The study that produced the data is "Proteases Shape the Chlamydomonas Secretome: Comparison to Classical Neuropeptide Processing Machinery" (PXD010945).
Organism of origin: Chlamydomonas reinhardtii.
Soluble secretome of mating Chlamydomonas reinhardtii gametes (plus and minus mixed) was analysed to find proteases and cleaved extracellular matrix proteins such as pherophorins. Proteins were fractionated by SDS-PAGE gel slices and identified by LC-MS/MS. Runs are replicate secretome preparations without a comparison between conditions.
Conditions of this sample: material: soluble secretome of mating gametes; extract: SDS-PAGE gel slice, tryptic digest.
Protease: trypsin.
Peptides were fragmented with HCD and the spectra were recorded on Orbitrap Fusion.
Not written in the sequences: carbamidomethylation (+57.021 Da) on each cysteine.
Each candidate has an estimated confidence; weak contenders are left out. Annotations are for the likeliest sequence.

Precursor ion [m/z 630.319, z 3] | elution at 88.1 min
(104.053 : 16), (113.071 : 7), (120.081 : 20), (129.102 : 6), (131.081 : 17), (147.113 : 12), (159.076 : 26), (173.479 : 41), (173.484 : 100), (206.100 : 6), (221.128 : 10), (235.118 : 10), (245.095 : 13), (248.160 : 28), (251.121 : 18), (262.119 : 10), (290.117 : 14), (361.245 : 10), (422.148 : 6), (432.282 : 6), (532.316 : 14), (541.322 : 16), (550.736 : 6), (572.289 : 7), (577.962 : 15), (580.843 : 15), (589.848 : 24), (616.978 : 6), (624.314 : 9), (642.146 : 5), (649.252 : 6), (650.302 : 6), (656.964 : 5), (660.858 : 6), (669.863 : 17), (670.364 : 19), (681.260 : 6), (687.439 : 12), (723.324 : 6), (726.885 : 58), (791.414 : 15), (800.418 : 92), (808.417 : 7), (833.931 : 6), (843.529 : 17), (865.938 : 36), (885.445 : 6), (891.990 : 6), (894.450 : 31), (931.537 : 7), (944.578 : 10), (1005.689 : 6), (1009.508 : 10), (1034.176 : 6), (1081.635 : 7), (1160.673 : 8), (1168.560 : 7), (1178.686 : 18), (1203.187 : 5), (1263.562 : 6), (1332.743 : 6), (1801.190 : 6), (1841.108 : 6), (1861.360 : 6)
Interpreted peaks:
147.113,y1
248.160,y2
361.245,y3
432.282,y4
687.439,y7
843.529,y9
944.578,y10
1081.635,y11
541.322,y11²⁺
1178.686,y12
589.848,y12²⁺
669.863,y13²⁺
726.885,y14²⁺
800.418,y15²⁺
865.938,y16²⁺
894.450,y17²⁺
159.076,b2
290.117,b3
129.102,y1-H2O
532.316,y11-H2O²⁺
1160.673,y12-H2O
580.843,y12-H2O²⁺
660.858,y13-H2O²⁺
791.414,y15-H2O²⁺
885.445,y17-H2O²⁺
131.081,a2
262.119,a3
624.314,prec-H2O³⁺
235.118,internal-PH
422.148,internal-FNC
104.053,immonium M
120.081,immonium F
670.364,y13²⁺ iso1
Rank 1: TGMFNCPHTGVALAALTK 99%
PTMs: only the fixed ones
Monoisotopic mass: 1887.9335 Da
Cleavages seen: 14 of 17
Observed mass: 1887.935 Da